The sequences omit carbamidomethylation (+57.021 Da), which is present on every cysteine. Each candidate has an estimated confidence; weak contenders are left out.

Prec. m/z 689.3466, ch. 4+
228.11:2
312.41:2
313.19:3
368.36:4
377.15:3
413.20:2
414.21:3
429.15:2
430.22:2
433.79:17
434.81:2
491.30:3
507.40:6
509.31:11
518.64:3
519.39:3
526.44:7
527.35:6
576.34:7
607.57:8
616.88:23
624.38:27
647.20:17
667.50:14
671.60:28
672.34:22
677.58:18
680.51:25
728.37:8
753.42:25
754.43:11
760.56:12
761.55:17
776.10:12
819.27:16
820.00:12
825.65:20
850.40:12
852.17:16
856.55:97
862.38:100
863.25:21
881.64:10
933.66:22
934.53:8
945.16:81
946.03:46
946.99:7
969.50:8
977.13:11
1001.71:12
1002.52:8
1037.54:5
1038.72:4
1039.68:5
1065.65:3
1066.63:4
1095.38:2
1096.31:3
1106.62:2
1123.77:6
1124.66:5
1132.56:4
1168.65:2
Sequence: AVEEK[+8.0142]IEWLESHQDADIEDFK[+8.0142]AK[+8.0142] (near certain)
Elemental formula: C103[13C]18H184N24[15N]6O42
Theoretical neutral mass: 2753.3610 Da
Error: -1.4 ppm
Matched intensity: 40%
Backbone bonds with an ion: 11 of 22
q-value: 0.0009
Taxon: Homo sapiens
Observed mass: 2753.357 Da
Identified fragments:
509.31 y4+
624.38 y5+
753.42 y6+
433.79 y7++
760.56 y13++
507.40 y13+++
881.64 y15++
776.10 y19+++
819.27 y20+++
862.38 y21+++
429.15 b4+
1106.62 b9+
852.17 b14++
945.16 b16++
1001.71 b17++
1123.77 b19++
754.43 y6+ M+1

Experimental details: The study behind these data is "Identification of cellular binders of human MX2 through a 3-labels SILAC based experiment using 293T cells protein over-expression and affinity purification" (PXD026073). Species sampled: Homo sapiens. The proteins were cleaved with trypsin. Instrument | LTQ Orbitrap Velos. Fragment tolerance: 0.5 m/z.